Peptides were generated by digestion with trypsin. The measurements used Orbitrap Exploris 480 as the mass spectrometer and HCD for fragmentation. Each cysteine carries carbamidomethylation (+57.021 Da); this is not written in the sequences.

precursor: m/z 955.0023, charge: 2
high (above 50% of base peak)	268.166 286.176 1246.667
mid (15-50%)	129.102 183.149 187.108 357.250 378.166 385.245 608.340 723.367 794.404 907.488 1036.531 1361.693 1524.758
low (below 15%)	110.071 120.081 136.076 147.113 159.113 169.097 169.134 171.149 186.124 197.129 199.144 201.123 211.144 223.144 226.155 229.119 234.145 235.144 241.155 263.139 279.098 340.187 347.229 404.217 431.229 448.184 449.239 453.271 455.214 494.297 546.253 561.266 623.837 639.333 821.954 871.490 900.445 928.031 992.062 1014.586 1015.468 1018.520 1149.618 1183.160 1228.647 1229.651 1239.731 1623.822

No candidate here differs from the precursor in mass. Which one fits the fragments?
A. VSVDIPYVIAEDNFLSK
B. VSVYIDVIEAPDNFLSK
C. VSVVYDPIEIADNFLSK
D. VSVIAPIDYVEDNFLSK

Select C (VSVVYDPIEIADNFLSK). Matched b and y ion counts: 10 for A, 10 for B, 18 for C and 9 for D.

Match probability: 99%
Ion assignments: 147.113 [y(1) +K], 234.145 [y(2) +S], 347.229 [y(3) +L], 494.297 [y(4) +F], 608.340 [y(5) +N], 723.367 [y(6) +D], 794.404 [y(7) +A], 907.488 [y(8) +I], 1036.531 [y(9) +E], 1149.618 [y(10) +I], 1246.667 [y(11) +P], 623.837 [y(11)++], 1361.693 [y(12) +D], 1524.758 [y(13) +Y], 1623.822 [y(14) +V], 187.108 [b(2) +VS], 286.176 [b(3) +V], 385.245 [b(4) +V], 129.102 [y(1)-H2O], 1018.520 [y(9)-H2O], 1228.647 [y(11)-H2O], 1229.651 [y(11)-NH3], 169.097 [b(2)-H2O], 268.166 [b(3)-H2O], 159.113 [a(2)], 357.250 [a(4)], 171.149 [int VV-CO], 183.149 [int PI-CO], 199.144 [int VV], 201.123 [int LS], 211.144 [int PI], 235.144 [int VY-CO], 263.139 [int VY], 279.098 [int YD], 340.187 [int PIE], 378.166 [int VYD], 448.184 [int ADNF], 449.239 [int SVVY], 453.271 [int PIEI], 455.214 [int DPIE], 639.333 [int PIEIAD], 120.081 [imm. F], 136.076 [imm. Y]